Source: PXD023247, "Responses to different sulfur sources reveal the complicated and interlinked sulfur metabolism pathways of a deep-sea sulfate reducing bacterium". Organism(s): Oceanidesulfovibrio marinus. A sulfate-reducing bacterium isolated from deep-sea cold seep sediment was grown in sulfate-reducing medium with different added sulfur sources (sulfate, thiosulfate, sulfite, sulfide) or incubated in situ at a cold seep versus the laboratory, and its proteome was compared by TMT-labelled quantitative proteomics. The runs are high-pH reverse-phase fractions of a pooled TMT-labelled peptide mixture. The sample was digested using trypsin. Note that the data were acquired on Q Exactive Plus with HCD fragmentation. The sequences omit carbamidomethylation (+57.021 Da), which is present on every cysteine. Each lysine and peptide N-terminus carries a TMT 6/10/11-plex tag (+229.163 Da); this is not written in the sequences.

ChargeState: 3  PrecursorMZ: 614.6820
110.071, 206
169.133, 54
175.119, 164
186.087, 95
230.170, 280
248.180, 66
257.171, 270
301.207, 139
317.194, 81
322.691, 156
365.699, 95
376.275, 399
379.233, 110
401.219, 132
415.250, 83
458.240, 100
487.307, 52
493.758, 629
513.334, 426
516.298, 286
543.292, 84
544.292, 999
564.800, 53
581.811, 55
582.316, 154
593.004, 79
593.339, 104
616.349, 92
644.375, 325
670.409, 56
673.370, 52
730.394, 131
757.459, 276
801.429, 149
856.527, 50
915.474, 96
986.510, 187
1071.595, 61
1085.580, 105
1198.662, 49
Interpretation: SVAEGGANAVLMHK
Match probability: 0.99
PTMs: only the fixed ones
Formula: C74[13C]8H138N20[15N]2O23S
Error: +0.4 ppm
Intensity explained: 50%
Bond coverage: 11 of 13
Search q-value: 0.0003
Species: Oceanidesulfovibrio marinus
Cleavage: one end was not made by the enzyme
Fragment assignments:
110.071  imm(H)
186.087  internal AN
230.170  tag ion
257.171  y2++
322.691  y3++
376.275  y1
379.233  y4++
487.307  b3
513.334  y2
616.349  b4
644.375  y3
673.370  b5
730.394  b6
757.459  y4
801.429  b7
856.527  y5
915.474  b8
986.510  b9
1085.580  b10
1198.662  b11